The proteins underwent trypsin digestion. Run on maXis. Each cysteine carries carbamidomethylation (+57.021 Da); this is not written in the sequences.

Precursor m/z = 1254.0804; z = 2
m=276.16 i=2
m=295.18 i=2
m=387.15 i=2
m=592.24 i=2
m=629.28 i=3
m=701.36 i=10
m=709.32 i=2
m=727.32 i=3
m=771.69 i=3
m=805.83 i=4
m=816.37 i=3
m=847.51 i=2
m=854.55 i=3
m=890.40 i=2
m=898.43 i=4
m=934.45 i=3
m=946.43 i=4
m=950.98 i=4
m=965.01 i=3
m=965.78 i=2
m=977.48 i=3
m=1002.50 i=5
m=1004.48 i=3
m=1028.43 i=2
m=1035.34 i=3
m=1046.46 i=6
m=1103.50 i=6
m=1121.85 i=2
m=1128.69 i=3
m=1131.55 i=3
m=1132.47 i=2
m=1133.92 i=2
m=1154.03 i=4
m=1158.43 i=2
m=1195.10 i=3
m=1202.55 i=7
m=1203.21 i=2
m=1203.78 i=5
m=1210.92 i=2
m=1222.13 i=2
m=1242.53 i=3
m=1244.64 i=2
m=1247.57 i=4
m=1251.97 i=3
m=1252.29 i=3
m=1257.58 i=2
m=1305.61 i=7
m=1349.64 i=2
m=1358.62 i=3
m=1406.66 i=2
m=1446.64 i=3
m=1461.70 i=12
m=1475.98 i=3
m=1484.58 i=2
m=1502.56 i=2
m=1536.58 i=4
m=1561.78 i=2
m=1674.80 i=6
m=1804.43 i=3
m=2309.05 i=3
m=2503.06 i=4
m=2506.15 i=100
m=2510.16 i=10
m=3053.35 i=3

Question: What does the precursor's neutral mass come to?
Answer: 2506.146 Da; that is (m/z − 1.00728) times 2.

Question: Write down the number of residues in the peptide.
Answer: The peptide is 25 residues long.

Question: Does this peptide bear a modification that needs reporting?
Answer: No, there is none to report.

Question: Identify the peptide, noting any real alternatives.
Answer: EALDAEGFGGVGVFGGVEDPAQETR
ID confidence: 0.98

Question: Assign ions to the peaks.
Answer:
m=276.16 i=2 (?)
m=295.18 i=2 (?)
m=387.15 i=2 (?)
m=592.24 i=2 (?)
m=629.28 i=3 (b(6))
m=701.36 i=10 (y(6))
m=709.32 i=2 (?)
m=727.32 i=3 (?)
m=771.69 i=3 (?)
m=805.83 i=4 (?)
m=816.37 i=3 (y(7))
m=847.51 i=2 (?)
m=854.55 i=3 (?)
m=890.40 i=2 (b(9))
m=898.43 i=4 (?)
m=934.45 i=3 (?)
m=946.43 i=4 (?)
m=950.98 i=4 (?)
m=965.01 i=3 (?)
m=965.78 i=2 (?)
m=977.48 i=3 (?)
m=1002.50 i=5 (?)
m=1004.48 i=3 (y(20)^2)
m=1028.43 i=2 (?)
m=1035.34 i=3 (?)
m=1046.46 i=6 (b(11))
m=1103.50 i=6 (b(12))
m=1121.85 i=2 (?)
m=1128.69 i=3 (?)
m=1131.55 i=3 (?)
m=1132.47 i=2 (?)
m=1133.92 i=2 (?)
m=1154.03 i=4 (y(23)^2)
m=1158.43 i=2 (?)
m=1195.10 i=3 (?)
m=1202.55 i=7 (b(13))
m=1203.21 i=2 (?)
m=1203.78 i=5 (?)
m=1210.92 i=2 (?)
m=1222.13 i=2 (?)
m=1242.53 i=3 (?)
m=1244.64 i=2 (?)
m=1247.57 i=4 (?)
m=1251.97 i=3 (?)
m=1252.29 i=3 (?)
m=1257.58 i=2 (?)
m=1305.61 i=7 (y(12))
m=1349.64 i=2 (b(14))
m=1358.62 i=3 (?)
m=1406.66 i=2 (b(15))
m=1446.64 i=3 (?)
m=1461.70 i=12 (y(14))
m=1475.98 i=3 (?)
m=1484.58 i=2 (?)
m=1502.56 i=2 (?)
m=1536.58 i=4 (?)
m=1561.78 i=2 (?)
m=1674.80 i=6 (y(17))
m=1804.43 i=3 (?)
m=2309.05 i=3 (?)
m=2503.06 i=4 (?)
m=2506.15 i=100 (?)
m=2510.16 i=10 (?)
m=3053.35 i=3 (?)

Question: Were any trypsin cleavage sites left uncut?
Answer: Count: 0.

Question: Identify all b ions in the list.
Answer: b6, b9, b11, b12, b13, b14 and b15.

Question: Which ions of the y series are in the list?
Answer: y6, y7, y12, y14, y17, y20 and y23.